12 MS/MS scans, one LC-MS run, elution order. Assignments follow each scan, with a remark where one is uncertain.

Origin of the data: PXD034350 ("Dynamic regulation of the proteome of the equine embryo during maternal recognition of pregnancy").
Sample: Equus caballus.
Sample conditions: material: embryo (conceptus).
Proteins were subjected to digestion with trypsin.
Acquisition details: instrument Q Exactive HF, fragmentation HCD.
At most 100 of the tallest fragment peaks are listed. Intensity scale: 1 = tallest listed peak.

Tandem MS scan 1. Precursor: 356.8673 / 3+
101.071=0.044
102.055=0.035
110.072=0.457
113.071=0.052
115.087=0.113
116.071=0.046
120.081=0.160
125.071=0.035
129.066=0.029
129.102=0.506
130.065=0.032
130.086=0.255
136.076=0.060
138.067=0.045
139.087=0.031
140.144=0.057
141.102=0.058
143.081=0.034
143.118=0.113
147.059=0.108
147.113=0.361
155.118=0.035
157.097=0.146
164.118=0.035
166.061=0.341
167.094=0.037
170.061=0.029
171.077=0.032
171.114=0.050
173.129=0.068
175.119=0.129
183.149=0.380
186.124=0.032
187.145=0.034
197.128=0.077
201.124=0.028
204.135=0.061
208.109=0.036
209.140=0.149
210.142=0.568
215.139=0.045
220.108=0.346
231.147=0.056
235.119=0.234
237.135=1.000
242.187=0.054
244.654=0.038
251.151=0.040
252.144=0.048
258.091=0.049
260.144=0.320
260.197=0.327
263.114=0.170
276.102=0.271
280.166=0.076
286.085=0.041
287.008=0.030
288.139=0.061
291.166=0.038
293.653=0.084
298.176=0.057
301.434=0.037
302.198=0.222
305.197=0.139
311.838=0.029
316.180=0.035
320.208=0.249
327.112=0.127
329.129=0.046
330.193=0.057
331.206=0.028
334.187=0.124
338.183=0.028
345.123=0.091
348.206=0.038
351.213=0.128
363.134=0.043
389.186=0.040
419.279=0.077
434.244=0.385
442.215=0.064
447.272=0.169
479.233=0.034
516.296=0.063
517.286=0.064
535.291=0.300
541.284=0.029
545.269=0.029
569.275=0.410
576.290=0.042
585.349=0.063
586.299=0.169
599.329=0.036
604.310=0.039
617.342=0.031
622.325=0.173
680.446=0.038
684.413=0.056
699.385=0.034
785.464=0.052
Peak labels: 110.07 = imm H | 129.10 = y1-H2O | 130.09 = y1-NH3 | 147.11 = y1 | 251.15 = b2 | 320.21 = a3 | 330.19 = b3-H2O | 334.19 = internal-HPV | 348.21 = b3 | 389.19 = internal-TM[Carbamidomethyl]V | 419.28 = a4 | 434.24 = y3 | 447.27 = b4 | 516.30 = b5-H2O | 517.29 = y4-H2O | 535.29 = y4 | 604.31 = y5-H2O | 617.34 = b6-H2O | 622.33 = y5
Rank 1: IHPVSTM[Carbamidomethyl]VK (70%)
Precursor neutral mass: 1067.580 Da

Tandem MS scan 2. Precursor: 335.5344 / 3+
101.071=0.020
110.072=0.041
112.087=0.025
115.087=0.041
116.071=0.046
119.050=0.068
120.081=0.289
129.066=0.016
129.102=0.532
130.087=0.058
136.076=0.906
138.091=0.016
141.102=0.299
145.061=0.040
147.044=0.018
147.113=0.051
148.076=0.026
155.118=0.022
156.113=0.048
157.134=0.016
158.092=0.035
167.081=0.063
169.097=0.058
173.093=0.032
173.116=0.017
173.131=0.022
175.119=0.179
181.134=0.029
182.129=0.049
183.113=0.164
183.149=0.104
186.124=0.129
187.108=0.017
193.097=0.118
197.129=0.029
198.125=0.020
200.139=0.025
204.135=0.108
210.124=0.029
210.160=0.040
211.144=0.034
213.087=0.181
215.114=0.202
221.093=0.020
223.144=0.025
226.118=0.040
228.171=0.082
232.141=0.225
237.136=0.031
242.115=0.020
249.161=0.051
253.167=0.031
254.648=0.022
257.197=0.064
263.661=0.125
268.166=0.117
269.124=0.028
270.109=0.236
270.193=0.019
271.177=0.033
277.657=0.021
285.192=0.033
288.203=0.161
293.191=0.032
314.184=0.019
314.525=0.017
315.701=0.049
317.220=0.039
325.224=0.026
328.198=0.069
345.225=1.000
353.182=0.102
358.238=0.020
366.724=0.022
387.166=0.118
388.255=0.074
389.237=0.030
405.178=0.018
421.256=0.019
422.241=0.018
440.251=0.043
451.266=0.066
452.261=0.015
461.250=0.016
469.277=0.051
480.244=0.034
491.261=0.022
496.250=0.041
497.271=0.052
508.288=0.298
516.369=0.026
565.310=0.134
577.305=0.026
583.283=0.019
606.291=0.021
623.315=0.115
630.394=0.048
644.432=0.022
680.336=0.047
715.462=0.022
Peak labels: 101.07 = a1 | 120.08 = imm F | 129.10 = y1-H2O | 130.09 = y1-NH3 | 147.11 = y1 | 186.12 = y2-H2O | 187.11 = y2-NH3 | 200.14 = a2 | 204.14 = y2 | 210.12 = b2-H2O | 315.70 = y6²⁺ | 317.22 = y3 | 388.26 = y4 | 389.24 = y7²⁺ | 630.39 = y6
Rank 1: QVFGK[Carbamidomethyl]ALGK (40%)
Precursor neutral mass: 1003.581 Da

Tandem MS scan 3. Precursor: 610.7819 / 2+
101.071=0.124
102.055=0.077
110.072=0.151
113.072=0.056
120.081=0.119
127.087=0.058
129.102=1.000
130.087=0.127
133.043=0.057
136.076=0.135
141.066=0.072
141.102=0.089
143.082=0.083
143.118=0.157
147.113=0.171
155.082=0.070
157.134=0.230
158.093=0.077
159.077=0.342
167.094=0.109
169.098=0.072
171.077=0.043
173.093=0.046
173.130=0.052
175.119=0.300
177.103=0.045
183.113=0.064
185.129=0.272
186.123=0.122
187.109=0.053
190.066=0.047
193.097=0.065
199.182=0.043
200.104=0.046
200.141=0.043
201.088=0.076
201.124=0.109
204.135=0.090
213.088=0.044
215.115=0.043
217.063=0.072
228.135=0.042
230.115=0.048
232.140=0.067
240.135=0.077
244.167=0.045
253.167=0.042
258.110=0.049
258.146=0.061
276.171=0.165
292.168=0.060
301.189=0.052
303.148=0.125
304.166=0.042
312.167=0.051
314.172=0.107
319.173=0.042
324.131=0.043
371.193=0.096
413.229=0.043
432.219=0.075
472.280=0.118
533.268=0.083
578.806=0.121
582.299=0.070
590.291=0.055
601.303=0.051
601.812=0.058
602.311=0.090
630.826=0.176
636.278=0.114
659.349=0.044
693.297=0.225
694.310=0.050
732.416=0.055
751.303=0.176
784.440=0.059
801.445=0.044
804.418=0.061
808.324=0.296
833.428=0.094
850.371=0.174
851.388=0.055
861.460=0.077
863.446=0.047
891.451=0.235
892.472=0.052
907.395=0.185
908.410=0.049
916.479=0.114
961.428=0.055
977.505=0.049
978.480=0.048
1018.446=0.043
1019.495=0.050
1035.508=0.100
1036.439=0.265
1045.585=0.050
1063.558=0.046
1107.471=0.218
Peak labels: 102.06 = imm E | 133.04 = imm C(cam) | 157.13 = a2 | 158.09 = y1-NH3 | 175.12 = y1 | 185.13 = b2 | 314.17 = b3 | 432.22 = y3 | 533.27 = y4 | 693.30 = y5 | 808.32 = y6 | 907.40 = y7 | 1036.44 = y8 | 1107.47 = y9
Rank 1: IAEVDC[Carbamidomethyl]TAE[Carbamidomethyl]R (70%)
Precursor neutral mass: 1219.549 Da

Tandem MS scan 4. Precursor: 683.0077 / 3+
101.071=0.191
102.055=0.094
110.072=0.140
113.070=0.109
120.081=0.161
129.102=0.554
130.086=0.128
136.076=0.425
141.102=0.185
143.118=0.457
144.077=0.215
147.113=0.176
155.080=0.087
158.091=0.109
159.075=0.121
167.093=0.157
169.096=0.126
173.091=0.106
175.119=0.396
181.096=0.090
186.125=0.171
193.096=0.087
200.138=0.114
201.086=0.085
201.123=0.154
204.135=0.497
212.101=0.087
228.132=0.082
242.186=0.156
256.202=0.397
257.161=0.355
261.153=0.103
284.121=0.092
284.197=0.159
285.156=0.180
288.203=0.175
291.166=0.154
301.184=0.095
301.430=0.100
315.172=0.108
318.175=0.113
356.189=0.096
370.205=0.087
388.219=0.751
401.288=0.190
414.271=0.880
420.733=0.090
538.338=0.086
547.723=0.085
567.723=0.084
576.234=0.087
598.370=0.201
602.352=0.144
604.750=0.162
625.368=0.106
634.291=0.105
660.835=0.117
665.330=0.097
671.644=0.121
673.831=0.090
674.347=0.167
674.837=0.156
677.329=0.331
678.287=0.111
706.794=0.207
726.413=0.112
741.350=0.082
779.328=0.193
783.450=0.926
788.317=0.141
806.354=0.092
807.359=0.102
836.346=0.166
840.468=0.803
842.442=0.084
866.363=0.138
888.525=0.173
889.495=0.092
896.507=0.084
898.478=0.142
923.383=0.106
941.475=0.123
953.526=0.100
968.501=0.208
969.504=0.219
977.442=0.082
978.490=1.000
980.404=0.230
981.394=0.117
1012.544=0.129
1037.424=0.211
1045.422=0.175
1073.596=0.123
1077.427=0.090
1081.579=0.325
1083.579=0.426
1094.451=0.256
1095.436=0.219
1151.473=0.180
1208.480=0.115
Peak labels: none
Rank 1: unknown
Precursor neutral mass: 2046.001 Da

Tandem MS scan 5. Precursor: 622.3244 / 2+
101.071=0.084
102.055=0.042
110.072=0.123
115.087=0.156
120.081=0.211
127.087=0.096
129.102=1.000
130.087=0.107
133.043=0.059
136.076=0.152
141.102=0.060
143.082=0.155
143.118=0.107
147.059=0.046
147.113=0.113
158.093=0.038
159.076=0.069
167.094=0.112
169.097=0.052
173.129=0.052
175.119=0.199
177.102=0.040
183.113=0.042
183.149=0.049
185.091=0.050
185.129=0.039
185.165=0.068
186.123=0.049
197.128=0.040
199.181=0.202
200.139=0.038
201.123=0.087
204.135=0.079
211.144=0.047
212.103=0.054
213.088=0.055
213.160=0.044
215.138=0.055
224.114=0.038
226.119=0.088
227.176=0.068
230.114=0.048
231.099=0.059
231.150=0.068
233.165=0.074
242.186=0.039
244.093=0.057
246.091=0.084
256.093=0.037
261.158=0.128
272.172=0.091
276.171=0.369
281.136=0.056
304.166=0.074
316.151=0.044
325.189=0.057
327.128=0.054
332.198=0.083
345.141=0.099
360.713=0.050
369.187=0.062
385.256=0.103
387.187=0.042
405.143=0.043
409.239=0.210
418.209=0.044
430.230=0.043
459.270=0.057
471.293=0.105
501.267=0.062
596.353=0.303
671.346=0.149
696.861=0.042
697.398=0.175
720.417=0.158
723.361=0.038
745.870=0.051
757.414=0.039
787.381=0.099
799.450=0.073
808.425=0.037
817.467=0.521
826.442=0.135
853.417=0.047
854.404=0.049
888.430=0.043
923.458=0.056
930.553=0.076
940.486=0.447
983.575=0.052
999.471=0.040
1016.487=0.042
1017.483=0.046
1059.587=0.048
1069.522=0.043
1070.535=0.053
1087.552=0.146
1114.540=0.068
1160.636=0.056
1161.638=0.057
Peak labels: 102.06 = imm E | 120.08 = imm F | 129.10 = a1 | 158.09 = y1-NH3 | 175.12 = y1 | 272.17 = y2 | 276.17 = a2 | 304.17 = b2 | 325.19 = internal-PIN | 327.13 = internal-NET-H2O | 345.14 = internal-NET | 369.19 = y3-NH3 | 418.21 = b3 | 596.35 = y5 | 697.40 = y6 | 808.43 = y7-H2O | 826.44 = y7 | 923.46 = y8-NH3 | 940.49 = y8 | 1069.52 = b9 | 1070.54 = y9-NH3 | 1087.55 = y9
Rank 1: [Carbamyl]-LFNETPINPR (80%)
Precursor neutral mass: 1242.634 Da

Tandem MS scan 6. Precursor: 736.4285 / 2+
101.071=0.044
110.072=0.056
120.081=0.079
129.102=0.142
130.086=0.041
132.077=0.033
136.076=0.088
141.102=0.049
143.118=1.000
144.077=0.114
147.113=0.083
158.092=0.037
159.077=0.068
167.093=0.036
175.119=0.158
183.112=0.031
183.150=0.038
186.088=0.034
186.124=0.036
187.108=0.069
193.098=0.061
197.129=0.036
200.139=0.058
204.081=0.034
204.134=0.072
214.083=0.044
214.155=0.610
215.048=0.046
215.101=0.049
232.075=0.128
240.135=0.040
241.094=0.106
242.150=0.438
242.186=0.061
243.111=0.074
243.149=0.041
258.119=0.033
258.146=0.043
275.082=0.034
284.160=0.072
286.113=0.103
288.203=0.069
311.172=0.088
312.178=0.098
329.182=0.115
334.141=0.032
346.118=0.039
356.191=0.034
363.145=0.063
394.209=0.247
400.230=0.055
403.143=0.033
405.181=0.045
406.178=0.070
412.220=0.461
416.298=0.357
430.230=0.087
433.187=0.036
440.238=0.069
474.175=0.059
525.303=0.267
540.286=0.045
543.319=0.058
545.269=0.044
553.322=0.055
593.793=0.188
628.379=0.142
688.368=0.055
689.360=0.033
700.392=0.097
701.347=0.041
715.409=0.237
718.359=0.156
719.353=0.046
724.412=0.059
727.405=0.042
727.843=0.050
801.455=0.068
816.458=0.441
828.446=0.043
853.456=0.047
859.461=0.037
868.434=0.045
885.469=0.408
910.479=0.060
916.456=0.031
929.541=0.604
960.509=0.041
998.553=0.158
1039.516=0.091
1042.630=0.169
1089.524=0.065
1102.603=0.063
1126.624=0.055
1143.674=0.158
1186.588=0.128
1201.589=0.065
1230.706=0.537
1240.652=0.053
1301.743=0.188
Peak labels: 129.10 = y1-H2O | 130.09 = y1-NH3 | 143.12 = a1 | 147.11 = y1 | 159.08 = internal-AS | 214.16 = a2 | 242.15 = b2 | 311.17 = b3-H2O | 329.18 = b3 | 412.22 = b4-H2O | 416.30 = y3 | 430.23 = b4 | 525.30 = b5-H2O | 543.32 = b5 | 628.38 = y5 | 715.41 = y6 | 816.46 = y7 | 929.54 = y8 | 1042.63 = y9 | 1143.67 = y10 | 1230.71 = y11 | 1301.74 = y12
Rank 1: [Carbamidomethyl]-IASTILTSPDLRK (85%)
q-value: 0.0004; Precursor neutral mass: 1470.842 Da

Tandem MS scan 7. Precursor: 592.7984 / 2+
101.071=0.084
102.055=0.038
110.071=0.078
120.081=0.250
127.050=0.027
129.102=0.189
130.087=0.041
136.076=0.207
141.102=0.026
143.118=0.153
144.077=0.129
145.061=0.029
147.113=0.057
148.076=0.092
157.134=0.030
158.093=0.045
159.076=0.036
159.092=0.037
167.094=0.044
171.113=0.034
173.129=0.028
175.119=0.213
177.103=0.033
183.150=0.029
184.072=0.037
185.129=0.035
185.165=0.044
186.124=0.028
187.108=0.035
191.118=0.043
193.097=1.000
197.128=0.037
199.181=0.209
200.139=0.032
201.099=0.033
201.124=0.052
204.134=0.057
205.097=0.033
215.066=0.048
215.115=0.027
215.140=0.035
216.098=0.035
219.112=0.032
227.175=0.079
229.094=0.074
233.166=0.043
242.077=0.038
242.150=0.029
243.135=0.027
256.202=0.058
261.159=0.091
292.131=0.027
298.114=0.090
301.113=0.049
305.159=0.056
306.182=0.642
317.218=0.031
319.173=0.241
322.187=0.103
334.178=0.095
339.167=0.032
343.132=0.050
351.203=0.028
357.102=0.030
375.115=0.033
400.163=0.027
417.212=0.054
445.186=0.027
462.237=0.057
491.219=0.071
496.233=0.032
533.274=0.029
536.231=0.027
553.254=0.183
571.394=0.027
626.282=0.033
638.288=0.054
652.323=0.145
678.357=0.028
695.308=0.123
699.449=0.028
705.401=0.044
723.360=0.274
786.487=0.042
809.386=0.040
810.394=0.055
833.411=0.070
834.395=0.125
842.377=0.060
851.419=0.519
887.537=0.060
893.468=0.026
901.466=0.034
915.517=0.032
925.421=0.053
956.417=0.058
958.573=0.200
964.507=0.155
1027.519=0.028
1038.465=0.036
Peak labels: 101.07 = imm Q | 129.10 = y1-H2O | 130.09 = y1-NH3 | 136.08 = imm Y | 143.12 = a1 | 147.11 = y1 | 171.11 = b1 | 292.13 = internal-GYA | 306.18 = a2 | 317.22 = y3 | 334.18 = b2 | 417.21 = y8-H2O²⁺ | 462.24 = b3 | 533.27 = b4 | 652.32 = y6 | 723.36 = y7 | 833.41 = y8-H2O | 834.40 = y8-NH3 | 851.42 = y8
Rank 1: [Carbamidomethyl]-LYQADGYAVK (80%)
Precursor neutral mass: 1183.582 Da

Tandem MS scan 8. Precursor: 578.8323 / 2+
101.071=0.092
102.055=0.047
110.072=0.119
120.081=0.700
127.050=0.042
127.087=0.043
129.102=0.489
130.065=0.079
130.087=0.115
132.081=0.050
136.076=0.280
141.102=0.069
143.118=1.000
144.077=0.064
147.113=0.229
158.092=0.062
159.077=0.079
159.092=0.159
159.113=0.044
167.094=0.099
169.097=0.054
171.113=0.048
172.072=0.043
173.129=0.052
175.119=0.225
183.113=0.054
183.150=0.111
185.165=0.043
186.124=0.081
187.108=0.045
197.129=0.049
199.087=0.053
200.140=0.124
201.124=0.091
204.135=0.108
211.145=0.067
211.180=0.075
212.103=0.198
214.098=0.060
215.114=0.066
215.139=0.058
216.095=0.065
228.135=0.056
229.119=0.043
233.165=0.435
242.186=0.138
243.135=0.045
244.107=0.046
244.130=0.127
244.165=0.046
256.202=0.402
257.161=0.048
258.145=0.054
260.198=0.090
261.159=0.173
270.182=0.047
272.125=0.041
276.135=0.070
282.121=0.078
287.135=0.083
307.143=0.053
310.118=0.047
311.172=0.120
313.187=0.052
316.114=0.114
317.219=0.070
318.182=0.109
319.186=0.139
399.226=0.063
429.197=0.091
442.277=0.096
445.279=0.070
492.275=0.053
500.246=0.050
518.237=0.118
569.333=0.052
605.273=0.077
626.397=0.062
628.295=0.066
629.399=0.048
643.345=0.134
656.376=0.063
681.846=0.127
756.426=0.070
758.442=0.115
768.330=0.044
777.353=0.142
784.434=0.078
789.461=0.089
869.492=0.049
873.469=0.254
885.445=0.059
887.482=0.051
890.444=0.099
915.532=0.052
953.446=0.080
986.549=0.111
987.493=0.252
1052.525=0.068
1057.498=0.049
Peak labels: 101.07 = imm Q | 102.06 = imm E | 129.10 = y1-H2O | 130.09 = y1-NH3 | 143.12 = a1 | 147.11 = y1 | 171.11 = b1 | 256.20 = a2 | 313.19 = internal-AIQ | 316.11 = internal-DEA | 317.22 = y3 | 399.23 = b3 | 429.20 = internal-LDEA | 445.28 = y4 | 629.40 = y6 | 758.44 = y7 | 873.47 = y8 | 986.55 = y9
Rank 1: [Carbamidomethyl]-LLDEAIQAVK (75%)
Precursor neutral mass: 1155.650 Da

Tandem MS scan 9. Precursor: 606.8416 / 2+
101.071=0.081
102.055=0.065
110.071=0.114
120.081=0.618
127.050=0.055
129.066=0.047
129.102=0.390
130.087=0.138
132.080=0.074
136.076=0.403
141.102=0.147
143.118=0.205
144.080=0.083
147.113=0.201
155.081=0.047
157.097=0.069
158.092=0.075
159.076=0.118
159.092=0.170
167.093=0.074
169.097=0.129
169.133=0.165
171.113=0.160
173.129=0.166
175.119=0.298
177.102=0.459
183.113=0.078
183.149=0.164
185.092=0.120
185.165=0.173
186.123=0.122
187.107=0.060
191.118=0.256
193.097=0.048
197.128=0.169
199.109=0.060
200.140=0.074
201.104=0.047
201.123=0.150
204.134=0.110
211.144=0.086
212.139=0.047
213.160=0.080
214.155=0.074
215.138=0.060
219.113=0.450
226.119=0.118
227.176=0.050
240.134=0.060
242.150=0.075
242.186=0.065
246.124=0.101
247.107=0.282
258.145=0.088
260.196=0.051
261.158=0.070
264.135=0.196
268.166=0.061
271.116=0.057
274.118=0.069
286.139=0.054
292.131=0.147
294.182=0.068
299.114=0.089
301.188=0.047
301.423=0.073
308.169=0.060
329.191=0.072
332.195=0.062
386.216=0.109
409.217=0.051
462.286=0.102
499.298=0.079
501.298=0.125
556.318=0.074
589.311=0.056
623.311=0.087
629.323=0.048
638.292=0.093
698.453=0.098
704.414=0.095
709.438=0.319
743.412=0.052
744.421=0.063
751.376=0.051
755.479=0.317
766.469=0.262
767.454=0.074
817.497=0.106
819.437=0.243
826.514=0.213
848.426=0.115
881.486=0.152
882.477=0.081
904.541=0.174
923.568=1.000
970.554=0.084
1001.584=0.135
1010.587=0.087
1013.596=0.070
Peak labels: 120.08 = imm F | 158.09 = y1-NH3 | 175.12 = y1 | 191.12 = a2 | 201.10 = b2-H2O | 219.11 = b2 | 329.19 = y3 | 332.20 = b3 | 499.30 = y5 | 709.44 = y7 | 881.49 = y8
Rank 1: AFID[Carbamidomethyl]PLGLPGR (65%)
Precursor neutral mass: 1211.669 Da

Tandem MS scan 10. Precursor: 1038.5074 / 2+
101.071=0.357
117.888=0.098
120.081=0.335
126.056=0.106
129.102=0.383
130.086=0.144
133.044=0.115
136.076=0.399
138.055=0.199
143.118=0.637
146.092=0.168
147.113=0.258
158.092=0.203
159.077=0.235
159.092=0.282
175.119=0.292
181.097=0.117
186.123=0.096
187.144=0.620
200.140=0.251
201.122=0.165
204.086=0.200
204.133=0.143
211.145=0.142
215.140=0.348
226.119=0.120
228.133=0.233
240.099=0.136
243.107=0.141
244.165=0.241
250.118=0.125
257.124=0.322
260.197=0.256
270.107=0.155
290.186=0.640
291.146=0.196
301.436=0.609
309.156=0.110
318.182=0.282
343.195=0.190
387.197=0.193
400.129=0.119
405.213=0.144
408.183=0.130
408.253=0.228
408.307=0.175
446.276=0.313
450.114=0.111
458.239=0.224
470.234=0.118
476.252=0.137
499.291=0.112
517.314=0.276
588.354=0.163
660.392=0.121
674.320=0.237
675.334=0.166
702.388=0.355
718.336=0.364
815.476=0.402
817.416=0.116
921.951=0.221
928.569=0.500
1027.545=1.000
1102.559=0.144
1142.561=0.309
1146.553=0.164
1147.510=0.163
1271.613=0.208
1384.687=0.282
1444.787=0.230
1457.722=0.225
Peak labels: 120.08 = imm F | 143.12 = a1 | 158.09 = y1-NH3 | 175.12 = y1 | 290.19 = a2 | 318.18 = b2 | 405.21 = b3 | 458.24 = b4-H2O | 476.25 = b4 | 674.32 = b6-H2O | 718.34 = y6 | 1027.55 = y9 | 1142.56 = y10 | 1271.61 = y11 | 1384.69 = y12
Rank 1: [Carbamidomethyl]-LFSASELEDPLVGEDLER (75%)
Precursor neutral mass: 2075.000 Da

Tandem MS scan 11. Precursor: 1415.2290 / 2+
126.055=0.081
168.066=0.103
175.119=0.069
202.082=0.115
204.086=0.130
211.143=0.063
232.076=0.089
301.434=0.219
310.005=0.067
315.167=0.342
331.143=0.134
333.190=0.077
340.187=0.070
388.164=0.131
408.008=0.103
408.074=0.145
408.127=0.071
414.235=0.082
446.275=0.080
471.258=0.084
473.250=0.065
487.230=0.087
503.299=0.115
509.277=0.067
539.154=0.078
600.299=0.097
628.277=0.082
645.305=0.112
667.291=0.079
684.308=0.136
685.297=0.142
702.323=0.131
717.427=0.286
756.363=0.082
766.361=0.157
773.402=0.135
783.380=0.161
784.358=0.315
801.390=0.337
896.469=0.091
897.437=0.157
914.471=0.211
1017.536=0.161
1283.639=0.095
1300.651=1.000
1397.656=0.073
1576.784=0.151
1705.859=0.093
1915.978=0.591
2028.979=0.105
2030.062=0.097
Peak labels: none
Rank 1: none found
Precursor neutral mass: 2828.443 Da

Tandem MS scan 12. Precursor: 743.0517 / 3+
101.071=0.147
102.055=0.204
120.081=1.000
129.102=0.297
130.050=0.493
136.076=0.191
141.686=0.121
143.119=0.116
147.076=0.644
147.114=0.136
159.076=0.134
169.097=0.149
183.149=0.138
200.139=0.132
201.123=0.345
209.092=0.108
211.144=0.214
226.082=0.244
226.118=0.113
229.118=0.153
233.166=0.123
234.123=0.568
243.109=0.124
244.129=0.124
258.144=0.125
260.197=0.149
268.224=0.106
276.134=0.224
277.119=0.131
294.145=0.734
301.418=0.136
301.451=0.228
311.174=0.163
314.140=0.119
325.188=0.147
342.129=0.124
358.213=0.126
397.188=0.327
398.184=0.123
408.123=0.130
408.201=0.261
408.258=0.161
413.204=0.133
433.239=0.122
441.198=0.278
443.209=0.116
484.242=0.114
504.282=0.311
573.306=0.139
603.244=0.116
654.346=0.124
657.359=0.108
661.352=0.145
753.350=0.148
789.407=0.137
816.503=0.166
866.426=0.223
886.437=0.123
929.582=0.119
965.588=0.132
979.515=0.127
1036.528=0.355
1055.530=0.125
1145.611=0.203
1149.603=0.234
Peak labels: 101.07 = imm Q | 102.06 = imm E | 120.08 = imm F | 130.05 = y1-NH3 | 147.08 = y1 | 159.08 = a1 | 276.13 = y2-H2O | 277.12 = y2-NH3 | 294.15 = y2 | 325.19 = internal-NPL | 358.21 = internal-PLF | 413.20 = internal-VPDT | 484.24 = internal-PDTGL | 504.28 = y4 | 753.35 = b7 | 866.43 = b8 | 979.52 = b9 | 1036.53 = b10 | 1149.60 = b11
Rank 1: [Carbamidomethyl]-EPVPDTGLLGLFQGQNPLFQ (30%) / EPVPD[Carbamidomethyl]TGLLGLFQGQNPLFQ (5%)
Same sequence; the site is what is uncertain.
Precursor neutral mass: 2226.133 Da